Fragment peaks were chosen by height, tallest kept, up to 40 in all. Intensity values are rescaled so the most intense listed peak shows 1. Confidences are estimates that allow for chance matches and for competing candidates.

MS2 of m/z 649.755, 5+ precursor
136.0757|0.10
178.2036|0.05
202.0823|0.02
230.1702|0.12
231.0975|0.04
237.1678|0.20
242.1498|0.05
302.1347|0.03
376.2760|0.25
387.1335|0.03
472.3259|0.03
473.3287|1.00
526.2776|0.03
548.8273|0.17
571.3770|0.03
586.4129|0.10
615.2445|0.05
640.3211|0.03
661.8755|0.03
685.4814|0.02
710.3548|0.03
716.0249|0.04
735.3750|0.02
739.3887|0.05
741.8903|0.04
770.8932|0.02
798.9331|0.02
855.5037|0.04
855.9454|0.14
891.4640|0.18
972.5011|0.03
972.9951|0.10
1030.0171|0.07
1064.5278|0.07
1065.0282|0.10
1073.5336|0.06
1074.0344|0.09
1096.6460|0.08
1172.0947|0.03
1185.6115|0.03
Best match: IQFHNVK[TMT6plex]PEC[Carbamidomethyl]LDAYNSLTEAVLPK[TMT6plex]
Estimated probability: 0.99
Molecular formula: C141[13C]8H236N34[15N]2O42S
Cleavages seen: 16 of 23
Source protein: Protein NipSnap homolog 1 (Nipsnap1, O55125)
Observed mass: 3243.739 Da
Residues whose order the peaks leave open: I1-Q2, F3-H4, P8-E9, L11-D12, L17-A20
Fragment assignments:
| m/z | ion |
|---|---|
| 136.0757 | Imm-Y |
| 202.0823 | internal NS |
| 230.1702 | whole tag |
| 231.0975 | internal TE |
| 237.1678 | y2++ |
| 242.1498 | b2 |
| 302.1347 | internal TEA |
| 376.2760 | y1 |
| 387.1335 | internal PEC[Carbamidomethyl] |
| 473.3287 | y2 |
| 526.2776 | b4 |
| 548.8273 | b7++ |
| 571.3770 | internal NVK[TMT6plex] |
| 586.4129 | y3 |
| 615.2445 | internal PEC[Carbamidomethyl]LD |
| 640.3211 | b5 |
| 661.8755 | b9++ |
| 685.4814 | y4 |
| 716.0249 | b16+++ |
| 739.3887 | b6 |
| 741.8903 | b10++ |
| 855.9454 | b12++ |
| 891.4640 | b13++ |
| 972.9951 | b14++ |
| 1030.0171 | b15++ |
| 1064.5278 | b16-H2O++ |
| 1065.0282 | b16-NH3++ |
| 1073.5336 | b16++ |
| 1074.0344 | b16++ isotope |
| 1096.6460 | b7 |
| 1172.0947 | b18-NH3++ |

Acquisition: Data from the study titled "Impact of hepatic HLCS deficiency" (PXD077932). Taxon: Mus musculus. Experimental condition: run type: fraction series; material: liver; genotype: Hlcs floxed; time: 24 h fasted; tmt mix: eGFP-injected control and iCre-injected Hlcs liver knockout; fraction: 6. Digestion: trypsin. MS2 spectra: HCD, acquired on Orbitrap Fusion Lumos.